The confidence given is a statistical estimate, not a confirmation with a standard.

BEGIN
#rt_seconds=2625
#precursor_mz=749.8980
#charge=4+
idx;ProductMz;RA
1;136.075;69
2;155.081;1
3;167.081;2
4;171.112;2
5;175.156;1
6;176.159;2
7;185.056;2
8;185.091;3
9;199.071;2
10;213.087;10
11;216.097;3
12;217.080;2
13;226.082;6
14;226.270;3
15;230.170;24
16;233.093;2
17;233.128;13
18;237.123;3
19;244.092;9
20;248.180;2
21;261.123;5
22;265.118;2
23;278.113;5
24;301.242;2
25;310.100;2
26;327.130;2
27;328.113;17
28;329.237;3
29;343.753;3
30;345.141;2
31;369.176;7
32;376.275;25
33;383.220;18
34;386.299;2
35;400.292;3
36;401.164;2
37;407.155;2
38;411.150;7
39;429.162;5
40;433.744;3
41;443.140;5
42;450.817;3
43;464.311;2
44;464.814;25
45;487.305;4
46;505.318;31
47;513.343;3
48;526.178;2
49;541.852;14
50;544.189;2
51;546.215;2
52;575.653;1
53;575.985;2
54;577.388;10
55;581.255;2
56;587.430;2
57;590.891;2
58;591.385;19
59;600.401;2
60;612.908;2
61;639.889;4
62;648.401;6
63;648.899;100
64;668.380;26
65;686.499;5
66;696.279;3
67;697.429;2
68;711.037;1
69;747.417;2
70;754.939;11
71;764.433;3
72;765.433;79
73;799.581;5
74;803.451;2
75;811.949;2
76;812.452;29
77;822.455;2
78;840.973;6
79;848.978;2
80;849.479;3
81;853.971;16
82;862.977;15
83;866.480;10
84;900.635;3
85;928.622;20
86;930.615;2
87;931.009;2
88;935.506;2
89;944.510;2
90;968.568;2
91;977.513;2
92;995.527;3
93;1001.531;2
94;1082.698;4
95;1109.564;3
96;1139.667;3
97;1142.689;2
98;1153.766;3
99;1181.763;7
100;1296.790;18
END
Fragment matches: 648.899 (b(8)++), 765.433 (y(4)+), 136.075 (Imm-Y), 505.318 (y(2)+), 812.452 (b(11)++), 668.380 (y(3)+), 376.275 (y(1)+), 464.814 (b(4)++), 230.170 (intact tag), 928.622 (b(4)+), 591.385 (b(7)++), 383.220 (y(4)++), 1296.790 (b(8)+), 328.113 (int. DPD), 853.971 (b(12)-H2O++), 862.977 (b(12)++), 541.852 (b(6)++), 233.128 (int. PY-CO), 754.939 (b(10)++), 213.087 (int. DP), 866.480 (y(5)+), 244.092 (int. NE), 369.176 (int. PGVD), 1181.763 (b(7)+), 226.082 (int. NE-H2O), 799.581 (b(3)+), 261.123 (int. PY), 686.499 (b(2)+), 429.162 (int. PDDT), 278.113 (int. YN), 443.140 (int. DPDD), 639.889 (b(8)-H2O++), 487.305 (y(2)-H2O+), 1082.698 (b(6)+), 185.091 (int. DP-CO), 237.123 (int. TY-CO), 329.237 (b(1)+), 1153.766 (a(7)+), 400.292 (b(3)++), 513.343 (b(5)++), 216.097 (int. NE-CO), 343.753 (b(2)++), 433.744 (y(5)++), 1109.564 (y(7)+), 995.527 (y(6)+), 327.130 (int. NET-H2O), 345.141 (int. NET), 803.451 (b(11)-H2O++), 301.242 (a(1)+), 1001.531 (b(14)++), 977.513 (y(6)-H2O+), 199.071 (int. DT-H2O), 217.080 (int. DT), 935.506 (b(13)-H2O++), 697.429 (b(9)++), 407.155 (int. YNE), 944.510 (b(13)++), 265.118 (int. TY), 747.417 (y(4)-H2O+), 581.255 (int. PGVDPD), 155.081 (int. PG)
Leading candidate: [+229.1629]-VK[+229.1629]IEPGVDPDDTYNETPYEK[+229.1629], probability 99%
PTMs: a TMT 6/10/11-plex tag on the N-terminus, a TMT 6/10/11-plex tag on K2 and a TMT 6/10/11-plex tag on K20; Elemental formula: C126[13C]12H213N26[15N]3O44; Calculated monoisotopic mass: 2995.5635 Da; Precursor mass error: -0.2 ppm; Matched intensity: 88%; Backbone bonds with an ion: 19 of 19; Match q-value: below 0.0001; Observed mass: 2995.563 Da; Residues whose order the peaks leave open: none

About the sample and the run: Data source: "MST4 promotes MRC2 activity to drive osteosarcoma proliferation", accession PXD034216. Source species: Homo sapiens. Experimental condition: strain: SaOS-2; material: osteosarcoma cells; tmt mix: MST4 overexpression and empty vector control, three replicates each. The digestion used trypsin. Note that the data were acquired on Orbitrap Fusion with HCD fragmentation.